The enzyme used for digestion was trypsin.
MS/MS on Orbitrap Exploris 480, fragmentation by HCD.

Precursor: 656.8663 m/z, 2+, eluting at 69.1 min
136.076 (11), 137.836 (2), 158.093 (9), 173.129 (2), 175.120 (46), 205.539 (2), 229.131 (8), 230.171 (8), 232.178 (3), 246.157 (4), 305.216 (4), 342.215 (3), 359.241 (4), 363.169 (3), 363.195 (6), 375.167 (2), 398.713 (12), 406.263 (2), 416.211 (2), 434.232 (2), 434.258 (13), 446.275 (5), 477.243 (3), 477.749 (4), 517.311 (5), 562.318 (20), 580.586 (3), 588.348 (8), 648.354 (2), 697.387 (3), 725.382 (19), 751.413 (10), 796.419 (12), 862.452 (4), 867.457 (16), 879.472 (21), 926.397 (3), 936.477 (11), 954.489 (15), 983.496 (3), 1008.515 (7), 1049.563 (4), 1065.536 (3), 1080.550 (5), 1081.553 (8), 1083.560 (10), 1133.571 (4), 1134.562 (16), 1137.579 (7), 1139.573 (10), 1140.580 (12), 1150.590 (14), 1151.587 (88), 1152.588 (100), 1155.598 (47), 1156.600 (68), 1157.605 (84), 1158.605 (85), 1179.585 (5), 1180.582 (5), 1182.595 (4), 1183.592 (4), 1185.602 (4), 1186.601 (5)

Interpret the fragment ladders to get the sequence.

For precursor m/z 656.8663 and charge 2+: neutral mass 1311.718 Da.

Stepping through the y ions from the C-terminus, beginning from water plus a proton (19.018):
y1 175.120: +156.102 = R
y2 246.157: +71.037 = A
y3 359.241: +113.084 = L/I
y4 446.275: +87.034 = S
y5 517.311: +71.036 = A
y6 588.348: +71.037 = A
y7 751.413: +163.065 = Y
y8 879.472: +128.059 = Q
From the last y ion up to MH+: 433.25 = E with the terminal +304.21

b series, N-terminal residue first, counted from a proton (1.007):
b1 434.258: +433.251 = E with the terminal +304.21
b2 562.318: +128.060 = Q
b3 725.382: +163.064 = Y
b4 796.419: +71.037 = A
b5 867.457: +71.038 = A
b6 954.489: +87.032 = S
From the final b ion to the full peptide (MH+, water subtracted): 340.23 = a stretch of undetermined residues

The match is the peptide [TMTpro]-EQYAASLAR. Its calculated mass is 1311.711 Da. Note that the steps do not separate L from I.

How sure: almost certain, 99%
Fragment ions: 136.076 is Y immonium | 158.093 is y1-17 | 175.120 is y1 | 229.131 is y2-17 | 246.157 is y2 | 305.216 is cleaved tag | 342.215 is y3-17 | 359.241 is y3 | 363.169 is QYA internal | 406.263 is a1 | 434.258 is b1 | 446.275 is y4 | 517.311 is y5 | 562.318 is b2 | 588.348 is y6 | 648.354 is precursor-17^2+ | 697.387 is a3 | 725.382 is b3 | 751.413 is y7 | 796.419 is b4 | 862.452 is y8-17 | 867.457 is b5 | 879.472 is y8 | 936.477 is b6-18 | 954.489 is b6 | 1049.563 is b7-18